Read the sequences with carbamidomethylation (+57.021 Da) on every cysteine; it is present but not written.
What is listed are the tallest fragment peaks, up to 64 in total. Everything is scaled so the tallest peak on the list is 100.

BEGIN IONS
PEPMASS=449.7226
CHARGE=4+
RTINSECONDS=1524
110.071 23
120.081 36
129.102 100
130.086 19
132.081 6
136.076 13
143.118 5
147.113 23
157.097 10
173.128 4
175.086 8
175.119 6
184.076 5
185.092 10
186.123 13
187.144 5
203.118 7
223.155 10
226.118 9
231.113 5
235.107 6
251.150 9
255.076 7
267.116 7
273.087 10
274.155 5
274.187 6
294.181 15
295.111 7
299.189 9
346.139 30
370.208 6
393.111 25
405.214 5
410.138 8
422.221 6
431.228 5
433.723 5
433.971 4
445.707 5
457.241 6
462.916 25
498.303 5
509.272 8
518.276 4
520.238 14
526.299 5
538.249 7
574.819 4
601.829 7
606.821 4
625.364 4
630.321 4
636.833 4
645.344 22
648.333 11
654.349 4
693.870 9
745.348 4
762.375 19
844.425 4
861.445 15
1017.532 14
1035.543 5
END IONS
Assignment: not identified
Measured neutral mass: 1794.861 Da

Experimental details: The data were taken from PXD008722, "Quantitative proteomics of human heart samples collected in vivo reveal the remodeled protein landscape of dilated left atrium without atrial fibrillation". The material is from Homo sapiens. Sample details: material: right atrium biopsy; clinical group: mitral valve regurgitation; fraction: 3. Protease: trypsin. The mass spectrometer used was Q Exactive, with HCD as the fragmentation method.